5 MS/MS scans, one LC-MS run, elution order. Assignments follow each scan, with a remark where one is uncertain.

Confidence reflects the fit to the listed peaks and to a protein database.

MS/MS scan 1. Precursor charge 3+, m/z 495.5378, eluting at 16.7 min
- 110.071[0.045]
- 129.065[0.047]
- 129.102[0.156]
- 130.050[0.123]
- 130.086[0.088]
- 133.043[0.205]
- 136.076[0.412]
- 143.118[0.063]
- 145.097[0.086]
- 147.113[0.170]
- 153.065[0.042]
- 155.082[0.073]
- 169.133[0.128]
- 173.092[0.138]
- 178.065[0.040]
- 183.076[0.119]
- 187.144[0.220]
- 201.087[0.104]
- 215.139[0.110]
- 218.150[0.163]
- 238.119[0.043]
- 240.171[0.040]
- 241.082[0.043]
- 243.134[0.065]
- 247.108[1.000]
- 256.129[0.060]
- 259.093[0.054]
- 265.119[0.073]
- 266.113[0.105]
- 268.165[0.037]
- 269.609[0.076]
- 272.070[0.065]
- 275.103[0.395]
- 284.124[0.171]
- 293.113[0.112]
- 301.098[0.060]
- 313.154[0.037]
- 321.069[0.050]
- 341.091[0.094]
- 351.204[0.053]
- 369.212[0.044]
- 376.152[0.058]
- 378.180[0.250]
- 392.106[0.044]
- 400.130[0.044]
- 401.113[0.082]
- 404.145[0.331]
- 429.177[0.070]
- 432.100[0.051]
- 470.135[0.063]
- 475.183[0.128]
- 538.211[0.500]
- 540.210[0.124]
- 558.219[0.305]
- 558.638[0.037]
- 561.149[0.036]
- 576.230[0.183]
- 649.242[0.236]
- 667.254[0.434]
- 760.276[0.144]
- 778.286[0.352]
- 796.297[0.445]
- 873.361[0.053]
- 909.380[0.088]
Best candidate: EYEAT[-18.0106]LEEC[+57.0215]C[+57.0215]AK
Reliability: favoured
Close rivals: EYE[-18.0106]ATLEEC[+57.0215]C[+57.0215]AK - outside chance
Labelled peaks, taking the likeliest candidate: 129.102 y(1)-H2O, 130.086 y(1)-NH3, 133.043 immonium C(cam), 136.076 immonium Y, 147.113 y(1), 155.082 int AT[-18.0106], 173.092 int EA-CO, 183.076 int EA-H2O, 201.087 int EA, 215.139 int LE-CO, 218.150 y(2), 241.082 int EE-H2O, 243.134 int LE, 259.093 int EE, 265.119 a(2), 266.113 int EAT[-18.0106]-H2O, 268.165 int AT[-18.0106]L, 269.609 y(4)++, 275.103 b(2)-H2O, 284.124 int EAT[-18.0106], 293.113 b(2), 321.069 int C[+57.0215]C[+57.0215], 378.180 y(3), 392.106 int C[+57.0215]C[+57.0215]A, 404.145 b(3)-H2O, 475.183 b(4)-H2O, 538.211 y(4), 558.219 b(5)-H2O, 576.230 b(5), 649.242 y(5)-H2O, 667.254 y(5), 778.286 y(6)-H2O, 796.297 y(6), 909.380 y(7)

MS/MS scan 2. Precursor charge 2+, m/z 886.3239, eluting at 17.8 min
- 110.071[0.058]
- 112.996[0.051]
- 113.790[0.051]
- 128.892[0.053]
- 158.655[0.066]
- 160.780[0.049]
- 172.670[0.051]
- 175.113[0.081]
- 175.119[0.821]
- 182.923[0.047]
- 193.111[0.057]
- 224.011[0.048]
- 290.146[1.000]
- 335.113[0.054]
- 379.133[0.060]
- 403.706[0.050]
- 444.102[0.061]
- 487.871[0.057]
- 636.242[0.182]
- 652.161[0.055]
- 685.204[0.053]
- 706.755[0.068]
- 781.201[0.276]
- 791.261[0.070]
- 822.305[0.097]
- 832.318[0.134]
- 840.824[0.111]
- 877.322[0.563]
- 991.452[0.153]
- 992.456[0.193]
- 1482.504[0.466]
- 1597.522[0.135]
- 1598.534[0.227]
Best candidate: EC[+57.0215]C[+57.0215]HGDLLEC[+57.0215]ADDR, carrying a sodium ion in place of a proton (+21.982 Da) at an undetermined site
Reliability: uncertain
Labelled peaks: 110.071 immonium H, 175.119 y(1), 290.146 y(2), 444.102 a(3), 636.242 y(5), 781.201 b(6), 877.322 parent-H2O++, 991.452 y(8), 1482.504 b(12), 1597.522 b(13), 1598.534 b(13) iso1

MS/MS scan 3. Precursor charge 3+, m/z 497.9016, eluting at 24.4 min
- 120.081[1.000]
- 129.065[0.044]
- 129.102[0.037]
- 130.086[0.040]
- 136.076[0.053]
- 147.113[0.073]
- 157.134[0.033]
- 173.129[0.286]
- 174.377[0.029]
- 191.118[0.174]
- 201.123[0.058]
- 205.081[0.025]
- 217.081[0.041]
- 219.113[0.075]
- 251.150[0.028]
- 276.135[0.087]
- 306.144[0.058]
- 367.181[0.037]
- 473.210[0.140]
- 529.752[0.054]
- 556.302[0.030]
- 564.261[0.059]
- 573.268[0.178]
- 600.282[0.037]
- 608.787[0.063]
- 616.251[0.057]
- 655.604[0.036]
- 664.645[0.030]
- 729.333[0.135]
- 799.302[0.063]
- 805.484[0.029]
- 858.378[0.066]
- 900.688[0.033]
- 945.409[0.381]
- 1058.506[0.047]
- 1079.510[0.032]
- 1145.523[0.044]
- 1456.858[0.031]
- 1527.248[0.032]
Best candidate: GAFASLSELH[+57.0215]C[+57.0215]DK
Reliability: uncertain
Close rivals: GAFASLSELHC[+57.0215]D[+57.0215]K - outside chance
Labelled peaks, taking the likeliest candidate: 120.081 immonium F, 129.065 b(2), 129.102 y(1)-H2O, 130.086 y(1)-NH3, 147.113 y(1), 173.129 int SL-CO, 191.118 int AF-CO, 201.123 int SL, 217.081 int SE, 219.113 int AF, 276.135 b(3), 306.144 int FAS, 473.210 y(7)++, 529.752 y(8)++, 564.261 y(9)-H2O++, 573.268 y(9)++, 600.282 y(10)-NH3++, 608.787 y(10)++, 616.251 y(4), 729.333 y(5), 858.378 y(6), 945.409 y(7), 1058.506 y(8), 1145.523 y(9)

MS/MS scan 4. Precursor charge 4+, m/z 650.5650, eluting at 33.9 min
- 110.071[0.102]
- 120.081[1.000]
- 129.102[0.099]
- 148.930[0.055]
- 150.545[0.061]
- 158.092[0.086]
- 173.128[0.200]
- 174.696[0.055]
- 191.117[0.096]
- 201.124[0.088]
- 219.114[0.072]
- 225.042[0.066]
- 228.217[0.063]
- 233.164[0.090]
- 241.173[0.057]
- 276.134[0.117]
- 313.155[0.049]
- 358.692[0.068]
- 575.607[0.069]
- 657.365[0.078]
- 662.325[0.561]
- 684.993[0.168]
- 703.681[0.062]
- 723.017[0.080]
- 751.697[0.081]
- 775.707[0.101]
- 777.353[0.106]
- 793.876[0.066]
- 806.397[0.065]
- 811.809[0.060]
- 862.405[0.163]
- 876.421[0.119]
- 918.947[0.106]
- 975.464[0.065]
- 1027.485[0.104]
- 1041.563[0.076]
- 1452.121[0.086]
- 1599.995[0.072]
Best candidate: GAFASLSELHC[+57.0215]DKLH[+57.0215]VDPENFR
Reliability: outside chance
Close rivals: GAFASLSELHC[+57.0215]D[+57.0215]KLHVDPENFR - outside chance; GAFASLSELHC[+57.0215]DK[+57.0215]LHVDPENFR - outside chance
Labelled peaks, taking the likeliest candidate: 110.071 immonium H, 120.081 immonium F, 158.092 y(1)-NH3, 173.128 int SL-CO, 191.117 int AF-CO, 201.124 int SL, 219.114 int AF, 276.134 b(3), 662.325 y(5), 684.993 y(16)+++, 751.697 y(18)+++, 777.353 y(6), 793.876 y(12)++, 862.405 b(15)++, 876.421 y(7), 918.947 y(14)++

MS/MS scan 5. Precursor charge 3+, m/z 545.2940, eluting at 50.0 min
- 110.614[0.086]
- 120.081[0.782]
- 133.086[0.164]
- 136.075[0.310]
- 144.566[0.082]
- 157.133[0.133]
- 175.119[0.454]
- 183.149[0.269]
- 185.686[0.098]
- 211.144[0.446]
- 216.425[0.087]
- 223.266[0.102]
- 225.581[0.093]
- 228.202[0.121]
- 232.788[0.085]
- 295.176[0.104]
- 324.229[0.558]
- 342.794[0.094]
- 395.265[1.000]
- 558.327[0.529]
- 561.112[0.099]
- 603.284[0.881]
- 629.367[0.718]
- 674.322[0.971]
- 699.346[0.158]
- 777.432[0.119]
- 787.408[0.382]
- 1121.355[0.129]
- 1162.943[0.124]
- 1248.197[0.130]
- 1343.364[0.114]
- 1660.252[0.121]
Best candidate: [+26.0157]-ALLAYAFALAGNQER
Reliability: probable
Calculated mass: 1632.8624 Da | Intensity explained: 77%
Labelled peaks: 120.081 immonium F, 136.075 immonium Y, 175.119 y(1), 183.149 a(2), 211.144 b(2), 324.229 b(3), 395.265 b(4), 558.327 b(5), 603.284 y(5), 629.367 b(6), 674.322 y(6), 787.408 y(7)

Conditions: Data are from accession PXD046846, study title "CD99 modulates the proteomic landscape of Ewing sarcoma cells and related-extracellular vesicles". This one is from Homo sapiens. Vesicles precipitated from 24 h conditioned medium (vesicle-depleted serum) with ExoQuick-TC, desalted, RIPA lysis, acetone precipitation, reduction/alkylation, trypsin digestion; C18 UHPLC, Q Exactive Plus, positive mode, data-dependent top 10 HCD, label-free MaxQuant quantification. The sample: strain: TC-71; material: extracellular vesicles from cell culture medium; health: Ewing sarcoma; medium: IMDM with 10% vesicle-depleted fetal bovine serum; time: 24 h conditioning; extract: RIPA lysate, tryptic digest. Digestion of the proteins employed trypsin.